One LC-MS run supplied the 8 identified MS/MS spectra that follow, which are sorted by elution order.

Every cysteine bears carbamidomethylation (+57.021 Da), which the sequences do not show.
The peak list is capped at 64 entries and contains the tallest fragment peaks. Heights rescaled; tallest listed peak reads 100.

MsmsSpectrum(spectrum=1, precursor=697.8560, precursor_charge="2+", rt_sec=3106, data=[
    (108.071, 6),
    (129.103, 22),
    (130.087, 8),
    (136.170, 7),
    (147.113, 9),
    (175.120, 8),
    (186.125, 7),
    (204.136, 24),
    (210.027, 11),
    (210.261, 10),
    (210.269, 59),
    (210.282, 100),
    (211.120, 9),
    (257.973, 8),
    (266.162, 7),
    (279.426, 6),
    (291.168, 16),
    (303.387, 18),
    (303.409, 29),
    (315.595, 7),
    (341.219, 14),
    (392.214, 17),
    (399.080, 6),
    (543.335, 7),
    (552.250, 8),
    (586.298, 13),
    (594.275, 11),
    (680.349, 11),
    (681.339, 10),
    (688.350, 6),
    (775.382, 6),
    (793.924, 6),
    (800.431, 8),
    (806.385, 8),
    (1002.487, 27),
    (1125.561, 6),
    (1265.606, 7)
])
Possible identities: {"ARGVSDTISDTSGK picked at isotope +1": 0.90}
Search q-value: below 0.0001
Matched peaks:
129.103 y1-H2O+
130.087 y1-NH3+
147.113 y1+
186.125 y2-H2O+
204.136 y2+
211.120 b2-NH3+
291.168 y3+
392.214 y4+
586.298 b6+
594.275 y6+
688.350 precursor-H2O++
800.431 b8+
1002.487 b10+

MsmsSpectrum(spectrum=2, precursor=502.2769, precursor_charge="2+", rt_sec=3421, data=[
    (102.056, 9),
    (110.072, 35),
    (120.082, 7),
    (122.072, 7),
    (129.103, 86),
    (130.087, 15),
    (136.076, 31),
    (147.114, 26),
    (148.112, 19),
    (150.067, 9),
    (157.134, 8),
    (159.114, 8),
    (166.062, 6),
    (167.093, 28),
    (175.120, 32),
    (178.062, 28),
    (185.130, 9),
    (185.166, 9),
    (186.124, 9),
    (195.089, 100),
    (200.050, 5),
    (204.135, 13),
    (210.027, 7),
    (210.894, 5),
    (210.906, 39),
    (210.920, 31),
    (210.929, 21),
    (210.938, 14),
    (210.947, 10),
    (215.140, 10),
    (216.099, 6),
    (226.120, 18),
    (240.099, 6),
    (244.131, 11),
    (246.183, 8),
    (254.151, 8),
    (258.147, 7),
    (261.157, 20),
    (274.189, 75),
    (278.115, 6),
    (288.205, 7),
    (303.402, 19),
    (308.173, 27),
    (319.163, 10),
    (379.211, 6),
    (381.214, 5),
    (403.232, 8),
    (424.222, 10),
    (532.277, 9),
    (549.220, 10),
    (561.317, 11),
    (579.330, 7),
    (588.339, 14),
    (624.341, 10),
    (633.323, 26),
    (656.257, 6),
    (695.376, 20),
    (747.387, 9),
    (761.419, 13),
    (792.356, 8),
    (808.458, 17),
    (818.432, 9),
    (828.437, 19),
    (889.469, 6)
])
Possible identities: {"GHIASLYNK picked at isotope +1": 0.99}
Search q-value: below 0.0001
Matched peaks:
110.072 H immonium
129.103 y1-H2O+
130.087 y1-NH3+
136.076 Y immonium
147.114 y1+
167.093 a2+
195.089 b2+
244.131 y2-NH3+
261.157 y2+
308.173 b3+
379.211 b4+
424.222 y3+
561.317 b6-H2O+
579.330 b6+
624.341 y5+
695.376 y6+
808.458 y7+

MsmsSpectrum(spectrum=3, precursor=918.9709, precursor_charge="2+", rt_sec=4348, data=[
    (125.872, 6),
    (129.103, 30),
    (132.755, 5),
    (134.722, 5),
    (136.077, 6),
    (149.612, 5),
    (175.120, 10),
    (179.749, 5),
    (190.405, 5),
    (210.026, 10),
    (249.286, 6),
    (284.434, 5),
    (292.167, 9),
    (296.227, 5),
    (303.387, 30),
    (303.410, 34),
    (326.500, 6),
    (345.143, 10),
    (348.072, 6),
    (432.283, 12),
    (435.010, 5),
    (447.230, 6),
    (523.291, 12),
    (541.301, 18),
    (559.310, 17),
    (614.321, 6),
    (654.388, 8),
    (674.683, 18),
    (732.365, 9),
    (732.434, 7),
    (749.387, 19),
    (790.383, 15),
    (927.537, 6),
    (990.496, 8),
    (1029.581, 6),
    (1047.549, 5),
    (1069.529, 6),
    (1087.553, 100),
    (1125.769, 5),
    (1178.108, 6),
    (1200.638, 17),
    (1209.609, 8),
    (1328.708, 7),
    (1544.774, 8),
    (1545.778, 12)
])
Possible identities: {"YKSEQLPSISQQTNGR picked at isotope +1": 0.99}
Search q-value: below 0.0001
Matched peaks:
136.077 Y immonium
175.120 y1+
292.167 b2+
345.143 SEQ internal
447.230 y4+
732.365 b6-NH3+
749.387 b6+
790.383 y7+
990.496 y9+
1087.553 y10+
1200.638 y11+
1328.708 y12+
1544.774 y14+
1545.778 y14+ isotope

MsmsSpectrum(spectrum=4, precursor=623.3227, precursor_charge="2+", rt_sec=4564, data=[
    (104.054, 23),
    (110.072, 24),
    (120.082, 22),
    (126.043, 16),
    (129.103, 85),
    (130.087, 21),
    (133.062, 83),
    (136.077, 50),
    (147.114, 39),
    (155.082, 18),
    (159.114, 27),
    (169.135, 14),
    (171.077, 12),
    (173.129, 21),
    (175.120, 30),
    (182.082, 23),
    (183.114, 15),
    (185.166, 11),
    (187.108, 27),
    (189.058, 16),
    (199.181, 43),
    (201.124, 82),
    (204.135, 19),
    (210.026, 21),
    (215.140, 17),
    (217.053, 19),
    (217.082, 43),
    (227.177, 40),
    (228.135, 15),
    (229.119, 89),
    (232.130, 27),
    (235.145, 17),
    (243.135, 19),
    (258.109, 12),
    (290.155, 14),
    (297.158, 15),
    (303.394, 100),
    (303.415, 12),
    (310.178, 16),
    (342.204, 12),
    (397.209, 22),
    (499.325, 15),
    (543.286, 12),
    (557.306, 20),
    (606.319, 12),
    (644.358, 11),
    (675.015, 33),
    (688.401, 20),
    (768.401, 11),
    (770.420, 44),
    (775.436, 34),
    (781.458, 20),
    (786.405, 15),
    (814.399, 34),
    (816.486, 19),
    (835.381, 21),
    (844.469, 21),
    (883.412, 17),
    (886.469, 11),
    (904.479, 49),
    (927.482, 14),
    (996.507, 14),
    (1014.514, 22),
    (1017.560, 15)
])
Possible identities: {"LDADKDGVISVN": 0.99}
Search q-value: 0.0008
Specificity: one end was not made by the enzyme
Matched peaks:
133.062 y1+
201.124 a2+
229.119 b2+
232.130 y2+
543.286 b5+
786.405 a8+
814.399 b8+
927.482 b9+
996.507 b10-H2O+
1014.514 b10+

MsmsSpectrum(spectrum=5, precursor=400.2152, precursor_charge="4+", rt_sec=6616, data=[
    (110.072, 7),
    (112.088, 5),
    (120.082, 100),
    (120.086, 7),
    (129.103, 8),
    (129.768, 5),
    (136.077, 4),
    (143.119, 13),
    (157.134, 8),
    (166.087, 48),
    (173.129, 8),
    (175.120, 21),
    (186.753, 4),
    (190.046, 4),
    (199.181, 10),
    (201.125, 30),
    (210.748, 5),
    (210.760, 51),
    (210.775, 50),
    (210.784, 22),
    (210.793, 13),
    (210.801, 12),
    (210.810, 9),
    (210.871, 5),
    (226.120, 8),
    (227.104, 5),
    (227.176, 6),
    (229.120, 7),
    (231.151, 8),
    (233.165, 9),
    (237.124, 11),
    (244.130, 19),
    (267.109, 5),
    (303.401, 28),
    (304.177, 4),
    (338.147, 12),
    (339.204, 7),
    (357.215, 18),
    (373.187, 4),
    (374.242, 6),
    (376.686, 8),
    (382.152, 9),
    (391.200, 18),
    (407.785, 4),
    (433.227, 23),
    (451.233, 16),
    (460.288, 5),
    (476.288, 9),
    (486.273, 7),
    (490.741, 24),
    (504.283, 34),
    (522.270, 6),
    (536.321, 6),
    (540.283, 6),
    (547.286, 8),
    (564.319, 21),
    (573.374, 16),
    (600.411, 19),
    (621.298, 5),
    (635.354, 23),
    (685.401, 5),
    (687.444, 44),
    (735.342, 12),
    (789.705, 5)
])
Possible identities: {"KDIFIDLNCFRR picked at isotope +1": 0.99}
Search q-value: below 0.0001
Matched peaks:
112.088 R-NH3 immonium
120.082 F immonium
175.120 y1+
226.120 b2-H2O+
227.104 b2-NH3+
244.130 b2+
339.204 b3-H2O+
357.215 b3+
376.686 y5++
433.227 y6++
476.288 a4+
486.273 b4-H2O+
490.741 y7++
504.283 b4+
547.286 y8++
621.298 y4-NH3+
735.342 y5-NH3+

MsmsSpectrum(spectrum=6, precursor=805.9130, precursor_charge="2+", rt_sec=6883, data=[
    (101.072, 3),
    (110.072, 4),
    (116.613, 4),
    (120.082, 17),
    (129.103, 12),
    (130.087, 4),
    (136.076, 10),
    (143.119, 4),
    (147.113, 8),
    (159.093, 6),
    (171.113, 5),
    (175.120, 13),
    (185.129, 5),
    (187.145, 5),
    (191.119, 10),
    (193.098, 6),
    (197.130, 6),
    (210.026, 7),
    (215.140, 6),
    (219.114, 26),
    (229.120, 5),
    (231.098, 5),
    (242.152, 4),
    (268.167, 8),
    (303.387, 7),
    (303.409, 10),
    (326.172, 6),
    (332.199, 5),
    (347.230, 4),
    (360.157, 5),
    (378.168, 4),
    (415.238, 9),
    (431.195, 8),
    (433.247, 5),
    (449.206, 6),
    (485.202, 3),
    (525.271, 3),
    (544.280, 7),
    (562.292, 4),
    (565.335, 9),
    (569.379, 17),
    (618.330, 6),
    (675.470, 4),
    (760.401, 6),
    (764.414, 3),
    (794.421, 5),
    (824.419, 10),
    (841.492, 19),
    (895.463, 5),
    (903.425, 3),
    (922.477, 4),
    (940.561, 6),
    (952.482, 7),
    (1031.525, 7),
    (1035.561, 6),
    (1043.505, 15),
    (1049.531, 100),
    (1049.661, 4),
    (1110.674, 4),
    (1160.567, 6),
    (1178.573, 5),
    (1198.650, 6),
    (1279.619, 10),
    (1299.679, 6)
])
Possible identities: {"FALTEPGAGSDAFSLK": 0.99}
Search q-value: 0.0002
Specificity: one end was not made by the enzyme
Matched peaks:
120.082 F immonium
129.103 y1-H2O+
130.087 y1-NH3+
147.113 y1+
185.129 AL internal
187.145 LT-CO internal
191.119 a2+
197.130 LT-H2O internal
215.140 LT internal
219.114 b2+
231.098 TE internal
332.199 b3+
347.230 y3+
415.238 b4-H2O+
433.247 b4+
485.202 PGAGSD internal
525.271 y11++
544.280 b5-H2O+
562.292 b5+
565.335 y5+
824.419 y8+
895.463 y9+
952.482 y10+
1031.525 y11-H2O+
1049.531 y11+
1160.567 y12-H2O+
1178.573 y12+
1279.619 y13+

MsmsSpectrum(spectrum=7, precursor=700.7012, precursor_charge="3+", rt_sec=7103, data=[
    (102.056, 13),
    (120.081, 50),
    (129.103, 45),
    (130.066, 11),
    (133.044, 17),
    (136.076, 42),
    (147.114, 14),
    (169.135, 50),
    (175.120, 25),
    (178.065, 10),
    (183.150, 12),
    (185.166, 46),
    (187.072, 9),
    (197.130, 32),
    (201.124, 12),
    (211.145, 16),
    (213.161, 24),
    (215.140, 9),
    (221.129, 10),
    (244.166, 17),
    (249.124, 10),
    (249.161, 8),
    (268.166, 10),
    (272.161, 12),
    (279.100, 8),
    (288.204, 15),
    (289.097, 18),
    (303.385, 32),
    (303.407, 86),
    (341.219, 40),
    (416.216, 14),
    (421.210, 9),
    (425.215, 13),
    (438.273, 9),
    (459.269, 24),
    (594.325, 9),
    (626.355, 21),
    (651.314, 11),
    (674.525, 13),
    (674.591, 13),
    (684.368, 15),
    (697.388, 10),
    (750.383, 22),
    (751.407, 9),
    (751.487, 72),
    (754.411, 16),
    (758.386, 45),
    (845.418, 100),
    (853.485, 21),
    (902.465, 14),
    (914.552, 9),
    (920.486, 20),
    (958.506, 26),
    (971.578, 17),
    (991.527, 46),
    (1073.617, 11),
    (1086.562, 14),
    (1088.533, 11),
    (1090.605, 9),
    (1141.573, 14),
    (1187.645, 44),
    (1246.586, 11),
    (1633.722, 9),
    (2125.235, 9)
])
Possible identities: {"SKEAPLAGVCQLSGYIYSR picked at isotope +1": 0.90}
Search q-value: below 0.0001
Matched peaks:
102.056 E immonium
133.044 C(cam) immonium
136.076 Y immonium
175.120 y1+
341.219 LAGV internal
416.216 b4+
421.210 LSGY internal
425.215 y3+
438.273 PLAGV internal
626.355 b6+
697.388 b7+
754.411 b8+
758.386 y6+
845.418 y7+
853.485 b9+
958.506 y8+
1086.562 y9+
1141.573 b11+
1246.586 y10+

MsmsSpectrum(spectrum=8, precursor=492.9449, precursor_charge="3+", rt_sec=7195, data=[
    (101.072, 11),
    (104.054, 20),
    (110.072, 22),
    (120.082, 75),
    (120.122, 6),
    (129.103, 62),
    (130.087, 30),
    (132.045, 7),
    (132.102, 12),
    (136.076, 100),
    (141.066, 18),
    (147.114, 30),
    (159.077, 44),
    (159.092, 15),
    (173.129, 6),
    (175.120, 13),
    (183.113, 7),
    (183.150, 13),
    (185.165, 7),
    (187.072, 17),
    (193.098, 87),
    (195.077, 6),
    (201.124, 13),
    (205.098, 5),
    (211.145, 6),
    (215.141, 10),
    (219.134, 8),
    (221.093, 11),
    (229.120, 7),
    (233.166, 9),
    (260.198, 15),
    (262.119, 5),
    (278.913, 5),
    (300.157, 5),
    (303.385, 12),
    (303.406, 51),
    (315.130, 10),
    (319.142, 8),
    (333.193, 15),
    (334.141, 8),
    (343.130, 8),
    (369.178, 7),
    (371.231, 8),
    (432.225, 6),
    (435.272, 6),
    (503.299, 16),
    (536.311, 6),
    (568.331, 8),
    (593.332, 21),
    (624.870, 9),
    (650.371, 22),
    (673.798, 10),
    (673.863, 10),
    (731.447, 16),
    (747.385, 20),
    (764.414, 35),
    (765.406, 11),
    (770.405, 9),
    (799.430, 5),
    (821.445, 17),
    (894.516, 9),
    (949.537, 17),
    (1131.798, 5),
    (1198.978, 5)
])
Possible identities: {"DAQLVKDLGFELK picked at isotope +1": 0.99}
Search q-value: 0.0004
Matched peaks:
101.072 Q immonium
120.082 F immonium
129.103 y1-H2O+
130.087 y1-NH3+
147.114 y1+
159.077 a2+
187.072 b2+
260.198 y2+
315.130 b3+
334.141 GFE internal
371.231 y3-H2O+
536.311 y4+
593.332 y5+
770.405 b7+
821.445 y7+
949.537 y8+

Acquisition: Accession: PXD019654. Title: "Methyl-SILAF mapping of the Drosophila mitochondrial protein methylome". The sample derives from Drosophila melanogaster. The proteins had been digested by trypsin. Peptide fragmentation: HCD.